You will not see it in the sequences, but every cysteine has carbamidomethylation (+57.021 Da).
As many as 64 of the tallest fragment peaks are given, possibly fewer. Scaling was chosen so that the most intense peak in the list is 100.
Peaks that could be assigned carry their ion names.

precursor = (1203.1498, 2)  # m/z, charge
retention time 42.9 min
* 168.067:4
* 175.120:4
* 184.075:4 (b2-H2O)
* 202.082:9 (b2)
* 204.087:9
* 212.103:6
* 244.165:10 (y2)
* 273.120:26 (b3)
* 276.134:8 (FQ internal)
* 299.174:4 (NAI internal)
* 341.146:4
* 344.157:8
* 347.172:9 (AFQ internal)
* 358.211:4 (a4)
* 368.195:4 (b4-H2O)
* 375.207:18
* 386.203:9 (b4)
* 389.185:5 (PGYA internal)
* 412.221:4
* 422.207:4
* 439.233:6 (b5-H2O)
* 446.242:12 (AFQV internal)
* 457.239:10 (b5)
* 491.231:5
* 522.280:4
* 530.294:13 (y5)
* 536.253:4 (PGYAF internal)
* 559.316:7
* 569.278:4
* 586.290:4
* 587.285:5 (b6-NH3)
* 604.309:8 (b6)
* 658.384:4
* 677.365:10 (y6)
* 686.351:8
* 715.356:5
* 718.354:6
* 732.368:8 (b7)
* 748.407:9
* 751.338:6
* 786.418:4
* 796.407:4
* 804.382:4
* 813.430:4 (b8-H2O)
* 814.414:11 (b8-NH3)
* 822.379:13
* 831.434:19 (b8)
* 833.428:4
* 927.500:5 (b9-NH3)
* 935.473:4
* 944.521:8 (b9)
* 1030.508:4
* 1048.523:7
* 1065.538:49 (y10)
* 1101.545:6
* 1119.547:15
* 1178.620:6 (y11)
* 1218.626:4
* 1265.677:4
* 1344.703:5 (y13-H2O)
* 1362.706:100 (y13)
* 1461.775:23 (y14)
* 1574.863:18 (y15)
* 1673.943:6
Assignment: SNAIAFQVIVPSLPGYAFSQAPK
Assignment confidence: 0.99
Could also be: -
Modified residues: none; Elemental formula: C113H173N27O31; Precursor mass error: +2.5 ppm; Cleavages seen: 14 of 22; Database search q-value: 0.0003; Observed mass: 2404.285 Da; Residues the ladder does not order: S1-N2, P11-S12, P14-A17, S19-A21, P22-K23

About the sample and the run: The sample was prepared from Trichuris suis. Proteins were subjected to digestion with trypsin. Run on Q Exactive.